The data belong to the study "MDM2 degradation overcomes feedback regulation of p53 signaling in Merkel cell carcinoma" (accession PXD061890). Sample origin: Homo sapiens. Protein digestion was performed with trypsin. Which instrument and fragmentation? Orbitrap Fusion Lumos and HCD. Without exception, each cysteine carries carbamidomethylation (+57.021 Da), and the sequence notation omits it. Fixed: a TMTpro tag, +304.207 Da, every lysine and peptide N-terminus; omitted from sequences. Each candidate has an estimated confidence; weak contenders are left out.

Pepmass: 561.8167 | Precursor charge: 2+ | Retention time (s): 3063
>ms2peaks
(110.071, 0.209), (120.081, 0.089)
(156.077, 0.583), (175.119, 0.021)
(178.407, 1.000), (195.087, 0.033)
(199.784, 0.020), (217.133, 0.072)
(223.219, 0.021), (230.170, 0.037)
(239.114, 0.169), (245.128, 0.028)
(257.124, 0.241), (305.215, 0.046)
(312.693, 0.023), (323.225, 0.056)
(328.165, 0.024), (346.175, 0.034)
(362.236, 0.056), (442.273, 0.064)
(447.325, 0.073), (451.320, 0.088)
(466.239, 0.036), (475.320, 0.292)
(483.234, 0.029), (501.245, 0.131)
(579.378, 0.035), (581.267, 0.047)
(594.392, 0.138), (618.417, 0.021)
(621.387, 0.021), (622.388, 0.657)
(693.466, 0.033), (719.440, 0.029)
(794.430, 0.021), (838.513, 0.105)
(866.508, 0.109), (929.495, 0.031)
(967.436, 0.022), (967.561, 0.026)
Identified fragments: 156.077 [y1 +H] | 257.124 [y2 +T] | 501.245 [y4 +PF] | 362.236 [b1 +G] | 475.320 [b2 +L] | 622.388 [b3 +F] | 719.440 [b4 +P] | 866.508 [b5 +F] | 967.561 [b6 +T] | 239.114 [y2-H2O] | 483.234 [y4-H2O] | 447.325 [a2] | 594.392 [a3] | 838.513 [a5] | 217.133 [FP-CO internal] | 245.128 [FP internal] | 328.165 [PFT-H2O internal] | 346.175 [PFT internal] | 110.071 [immonium H] | 120.081 [immonium F] | 305.215 [whole tag]
Putative IDs:
1. GLFPFTH (confidence 0.99)
Mods: only the fixed ones
Formula: C49[13C]7H80N10[15N]2O12
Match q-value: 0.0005
Protein's organism: Homo sapiens
Observed mass: 1121.619 Da
Peptide ends: one end was not made by the enzyme